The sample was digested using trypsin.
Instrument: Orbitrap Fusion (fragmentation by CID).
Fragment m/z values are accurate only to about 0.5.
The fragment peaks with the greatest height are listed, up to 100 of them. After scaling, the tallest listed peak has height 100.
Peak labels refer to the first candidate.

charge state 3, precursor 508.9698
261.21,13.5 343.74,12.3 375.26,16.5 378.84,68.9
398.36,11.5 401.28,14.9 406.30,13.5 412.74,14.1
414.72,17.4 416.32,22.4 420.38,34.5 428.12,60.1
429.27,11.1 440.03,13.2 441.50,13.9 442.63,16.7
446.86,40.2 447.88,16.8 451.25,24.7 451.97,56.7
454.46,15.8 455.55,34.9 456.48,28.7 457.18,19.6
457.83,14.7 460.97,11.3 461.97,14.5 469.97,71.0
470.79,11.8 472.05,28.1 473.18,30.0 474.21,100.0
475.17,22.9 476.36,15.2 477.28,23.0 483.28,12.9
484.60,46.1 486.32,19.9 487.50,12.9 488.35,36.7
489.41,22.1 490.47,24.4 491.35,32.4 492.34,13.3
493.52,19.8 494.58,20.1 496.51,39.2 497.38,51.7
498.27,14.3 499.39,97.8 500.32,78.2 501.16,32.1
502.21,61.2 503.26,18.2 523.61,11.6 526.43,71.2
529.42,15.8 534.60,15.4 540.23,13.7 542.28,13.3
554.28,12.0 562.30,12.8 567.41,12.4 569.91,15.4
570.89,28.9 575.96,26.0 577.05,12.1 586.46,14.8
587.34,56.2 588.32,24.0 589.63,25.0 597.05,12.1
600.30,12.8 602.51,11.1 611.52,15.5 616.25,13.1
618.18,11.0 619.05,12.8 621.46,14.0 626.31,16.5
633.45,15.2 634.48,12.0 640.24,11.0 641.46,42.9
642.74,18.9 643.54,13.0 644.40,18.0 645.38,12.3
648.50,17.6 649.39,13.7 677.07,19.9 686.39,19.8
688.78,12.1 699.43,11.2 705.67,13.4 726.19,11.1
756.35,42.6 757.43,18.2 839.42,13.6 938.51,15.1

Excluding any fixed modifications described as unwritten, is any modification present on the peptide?
No, there is none to report.

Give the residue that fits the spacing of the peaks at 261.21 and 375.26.
Observed difference: 114.05. Matching residue: asparagine (N). Residue mass: 114.04.

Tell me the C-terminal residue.
Lysine, symbol K.

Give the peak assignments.
y2 (261.21); y6^2 (343.74); y3 (375.26); b7^2 (420.38); b8^2 (469.97); y4 (474.21); y4 iso1 (475.17); b9^2 (526.43); b10^2 (575.96); y5 (587.34); y5 iso1 (588.32); y6 (686.39); b7 (839.42); b8 (938.51)

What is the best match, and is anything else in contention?
#1 LQHLYALVLVNNK	confident, 99%

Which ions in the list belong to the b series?
b7, b8, b9 and b10.

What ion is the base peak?
At m/z 474.21 the ion is y4, which denotes the last 4 residues (VNNK), charge 1+.

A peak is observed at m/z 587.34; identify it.
Identity of m/z 587.34: y5 - the last 5 residues (LVNNK), charge 1+.